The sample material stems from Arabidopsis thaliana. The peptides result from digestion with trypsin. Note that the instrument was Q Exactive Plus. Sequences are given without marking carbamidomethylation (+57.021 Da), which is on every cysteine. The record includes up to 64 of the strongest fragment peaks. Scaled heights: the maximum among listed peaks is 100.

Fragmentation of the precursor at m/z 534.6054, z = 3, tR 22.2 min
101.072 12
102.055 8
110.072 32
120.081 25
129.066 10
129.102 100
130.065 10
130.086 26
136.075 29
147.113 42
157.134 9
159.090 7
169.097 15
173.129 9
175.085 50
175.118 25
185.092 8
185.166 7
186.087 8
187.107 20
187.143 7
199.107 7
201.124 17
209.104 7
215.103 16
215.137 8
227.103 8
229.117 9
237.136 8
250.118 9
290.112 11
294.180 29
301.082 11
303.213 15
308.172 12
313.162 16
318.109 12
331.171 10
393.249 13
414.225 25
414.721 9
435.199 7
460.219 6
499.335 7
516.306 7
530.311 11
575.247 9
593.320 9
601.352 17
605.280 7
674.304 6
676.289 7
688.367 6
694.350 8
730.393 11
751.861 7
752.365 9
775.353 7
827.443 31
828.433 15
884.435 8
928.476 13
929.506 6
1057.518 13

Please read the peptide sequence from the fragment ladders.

Precursor: m/z 534.6054; charge: 3+; neutral mass: 1600.794 Da.

y-ion series, C-terminus onward, starting at 19.018 (water plus a proton):
y1 147.113: +128.095 = K
y2 294.180: +147.067 = F
y3 393.249: +99.069 = V
y4 530.311: +137.062 = H
y5 601.352: +71.041 = A
y6 730.393: +129.041 = E
y7 827.443: +97.050 = P
y8 928.476: +101.033 = T
y9 1057.518: +129.042 = E
The gap from the last y ion to the whole peptide (MH+) is 544.28, which corresponds to a gap, not read here

b ladder, starting at 1.007 for a proton, read from the N-terminus:
b2 215.103: +214.096 = a mass that would fit D + V
b? 674.304: +459.201 = a gap, not read here
b? 775.353: +101.049 = T

Across the two ladders, b 215.103 to the complement of y 1057.518: 330.19 = a gap, not read here

From these steps alone: [214.096][330.19]ETPEAHVFK.

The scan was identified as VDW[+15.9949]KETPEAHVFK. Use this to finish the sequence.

VD accounts for the 214.096 gap (calc. 214.095).
W[+15.9949]K accounts for the 330.19 gap (calc. 330.169).
Calculated mass 1600.789 Da; observed 1600.794 Da.

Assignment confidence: 0.90
Annotated peaks:
| m/z | ion |
|---|---|
| 102.06 | immonium E |
| 110.07 | immonium H |
| 120.08 | immonium F |
| 129.10 | y(1)-H2O |
| 130.09 | y(1)-NH3 |
| 147.11 | y(1) |
| 159.09 | immonium W |
| 187.11 | a(2) |
| 199.11 | int. TP |
| 209.10 | int. AH |
| 215.10 | b(2) |
| 227.10 | int. PE |
| 237.14 | int. HV |
| 290.11 | int. DW[+15.9949]-CO |
| 294.18 | y(2) |
| 308.17 | int. AHV |
| 318.11 | int. DW[+15.9949] |
| 393.25 | y(3) |
| 414.23 | y(7)²⁺ |
| 435.20 | int. PEAH |
| 460.22 | int. W[+15.9949]KE |
| 530.31 | y(4) |
| 575.25 | int. DW[+15.9949]KE |
| 593.32 | y(10)²⁺ |
| 601.35 | y(5) |
| 605.28 | b(10)²⁺ |
| 674.30 | b(5) |
| 694.35 | y(11)²⁺ |
| 730.39 | y(6) |
| 751.86 | y(12)²⁺ |
| 752.37 | y(12)²⁺ 13C |
| 775.35 | b(6) |
| 827.44 | y(7) |
| 928.48 | y(8) |
| 1057.52 | y(9) |